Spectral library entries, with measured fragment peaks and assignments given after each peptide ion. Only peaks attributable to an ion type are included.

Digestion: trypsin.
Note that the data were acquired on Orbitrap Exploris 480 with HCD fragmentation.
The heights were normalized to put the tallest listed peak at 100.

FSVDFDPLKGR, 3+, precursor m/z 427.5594
120.081, Intensität 100 = imm F
159.112, Intensität 19 = int(SV-CO)
169.097, Intensität 2 = int(SV-H2O)
175.119, Intensität 7 = y1
183.149, Intensität 2 = int(PL-CO)
187.107, Intensität 10 = int(SV)
207.112, Intensität 19 = a2
211.144, Intensität 1 = int(PL)
215.102, Intensität 5 = int(VD)
217.097, Intensität 2 = b2-H2O
232.140, Intensität 5 = y2
235.107, Intensität 15 = b2
263.103, Intensität 4 = int(DF)
285.689, Intensität 7 = y5 2+
302.134, Intensität 6 = int(SVD)
343.204, Intensität 2 = y6 2+
360.233, Intensität 5 = y3
378.129, Intensität 4 = int(DFD)
416.736, Intensität 4 = y7 2+
474.251, Intensität 10 = y8 2+
477.198, Intensität 2 = int(VDFD)
523.787, Intensität 6 = y9 2+
567.300, Intensität 7 = y10 2+
570.371, Intensität 33 = y5
685.396, Intensität 7 = y6
832.463, Intensität 6 = y7
947.495, Intensität 13 = y8
Conf.: confident, 99%